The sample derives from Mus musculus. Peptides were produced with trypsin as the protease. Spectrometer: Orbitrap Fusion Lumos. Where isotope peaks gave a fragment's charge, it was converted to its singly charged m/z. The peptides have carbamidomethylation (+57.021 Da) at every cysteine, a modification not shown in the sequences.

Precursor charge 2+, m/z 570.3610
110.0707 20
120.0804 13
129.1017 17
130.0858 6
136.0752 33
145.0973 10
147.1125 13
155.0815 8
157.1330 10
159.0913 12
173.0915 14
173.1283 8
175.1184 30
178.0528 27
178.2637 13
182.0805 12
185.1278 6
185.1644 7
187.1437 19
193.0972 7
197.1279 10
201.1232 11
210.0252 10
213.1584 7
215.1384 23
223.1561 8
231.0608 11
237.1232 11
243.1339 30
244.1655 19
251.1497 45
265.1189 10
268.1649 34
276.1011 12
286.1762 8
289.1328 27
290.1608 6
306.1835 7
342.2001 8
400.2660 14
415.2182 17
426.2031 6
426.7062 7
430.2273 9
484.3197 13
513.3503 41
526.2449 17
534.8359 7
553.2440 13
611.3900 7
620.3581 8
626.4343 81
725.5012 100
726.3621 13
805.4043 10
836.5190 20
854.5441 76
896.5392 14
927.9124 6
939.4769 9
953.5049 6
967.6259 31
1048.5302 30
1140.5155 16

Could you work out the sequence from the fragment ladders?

A precursor at m/z 570.3610 with charge 2+ means a neutral mass of 1138.707 Da.

y ladder (C-terminus first), start = water + proton (19.018):
y1 147.1125: +128.0947 = K
y2 244.1655: +97.0530 = P
y3 400.2660: +156.1005 = R
y4 513.3503: +113.0843 = L/I
y5 626.4343: +113.0840 = L/I
y6 725.5012: +99.0669 = V
y7 854.5441: +129.0429 = E
y8 967.6259: +113.0818 = L/I
What remains between the final y ion and the whole peptide (MH+)? 172.09 = possibly A + T (order not shown)

b series, reading in from the N-terminus, initial value a proton (1.007):
b2 173.0915: +172.0842 = possibly A + T (order not shown)
b3 286.1762: +113.0847 = L/I
b4 415.2182: +129.0420 = E

These steps get as far as <172.0842>LEVLLRPK, leaving the gaps open. Each L may be isoleucine.

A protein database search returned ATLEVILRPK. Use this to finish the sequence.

172.0842: AT, 172.085 by calculation
Total: 1138.707 Da calculated, 1138.707 Da from the precursor.

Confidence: firm
Annotation:
ion	m/z
y1-H2O	129.1017
y1-NH3	130.0858
a2	145.0973
y1	147.1125
b2-H2O	155.0815
b2	173.0915
internal VI-CO	185.1644
internal TL-CO	187.1437
internal TL-H2O	197.1279
internal VI	213.1584
internal TL	215.1384
internal LE	243.1339
y2	244.1655
b3-H2O	268.1649
b3	286.1762
internal LEV	342.2001
y3	400.2660
b4	415.2182
y8^2	484.3197
y4	513.3503
y9^2	534.8359
y5	626.4343
y6	725.5012
y7	854.5441
y8	967.6259